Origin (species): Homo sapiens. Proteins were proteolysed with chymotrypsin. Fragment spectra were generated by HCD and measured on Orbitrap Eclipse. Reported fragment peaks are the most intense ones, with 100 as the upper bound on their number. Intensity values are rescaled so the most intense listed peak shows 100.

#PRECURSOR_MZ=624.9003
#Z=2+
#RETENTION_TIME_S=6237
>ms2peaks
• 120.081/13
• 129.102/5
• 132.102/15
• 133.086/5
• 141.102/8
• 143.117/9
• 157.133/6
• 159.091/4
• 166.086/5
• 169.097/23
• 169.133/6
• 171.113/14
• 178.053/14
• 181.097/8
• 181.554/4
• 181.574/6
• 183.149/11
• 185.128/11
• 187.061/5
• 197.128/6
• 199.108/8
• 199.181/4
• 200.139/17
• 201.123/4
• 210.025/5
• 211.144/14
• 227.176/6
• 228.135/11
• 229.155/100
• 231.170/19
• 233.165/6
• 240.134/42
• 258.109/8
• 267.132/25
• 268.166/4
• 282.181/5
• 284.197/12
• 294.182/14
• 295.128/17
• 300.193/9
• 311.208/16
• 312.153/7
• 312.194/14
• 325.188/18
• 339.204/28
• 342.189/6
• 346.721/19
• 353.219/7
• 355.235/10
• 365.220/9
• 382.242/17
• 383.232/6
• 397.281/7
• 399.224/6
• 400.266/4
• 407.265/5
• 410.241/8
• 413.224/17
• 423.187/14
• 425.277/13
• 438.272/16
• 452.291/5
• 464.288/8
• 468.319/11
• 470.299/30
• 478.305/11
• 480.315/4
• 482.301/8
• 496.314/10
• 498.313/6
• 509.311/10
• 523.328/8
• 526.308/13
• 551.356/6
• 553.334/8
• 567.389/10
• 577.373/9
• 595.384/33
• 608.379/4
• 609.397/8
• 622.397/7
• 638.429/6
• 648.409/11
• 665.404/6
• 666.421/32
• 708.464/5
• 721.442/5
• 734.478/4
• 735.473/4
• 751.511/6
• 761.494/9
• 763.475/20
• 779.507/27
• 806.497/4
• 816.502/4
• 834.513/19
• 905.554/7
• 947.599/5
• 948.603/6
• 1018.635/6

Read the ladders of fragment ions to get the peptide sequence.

For precursor m/z 624.9003 and charge 2+: neutral mass 1247.786 Da.

We read the y series from the C-terminus, starting from water plus a proton (19.018):
y1 132.102: +113.084 = L/I
y2 231.170: +99.068 = V
y 470.299: +239.129 = a stretch that the mass alone does not identify
Delta (MH+ - last y): 778.49 = a stretch that the mass alone does not identify

b-ion series, N-terminus onward, starting at 1.007 (a proton):
b2 185.128: +184.121 = a gap that may be A + L/I (this step gives no order)
b3 282.181: +97.053 = P
b4 383.232: +101.051 = T
b5 496.314: +113.082 = L/I
b6 609.397: +113.083 = L/I
b7 666.421: +57.024 = G
b8 779.507: +113.086 = L/I
b10 947.599: +168.092 = a gap that may be A + P (this step gives no order)
b11 1018.635: +71.036 = A
Remainder from the last b ion to MH+ minus water: 212.15 = a gap that may be L/I + V (this step gives no order)

These steps get as far as {184.121}PTLLGL{168.092}AVL, leaving the gaps open. L stands for leucine or isoleucine, which have the same mass.

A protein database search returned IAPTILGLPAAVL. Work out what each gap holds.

184.121 Da is IA, whose residues add up to 184.121.
168.092 Da is PA, whose residues add up to 168.090.
Peptide mass: 1247.785 Da (calculated).

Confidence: 0.98
Fragment annotation:
- y1, 132.102
- y2, 231.170
- y5, 470.299
- b2, 185.128
- b3, 282.181
- b4, 383.232
- b5, 496.314
- b6, 609.397
- b7, 666.421
- b8, 779.507
- b10, 947.599
- b11, 1018.635
- y3-18, 284.197
- y4-18, 355.235
- b4-18, 365.220
- b5-18, 478.305
- b7-18, 648.409
- b8-18, 761.494
- a2, 157.133
- a5, 468.319
- a7, 638.429
- a8, 751.511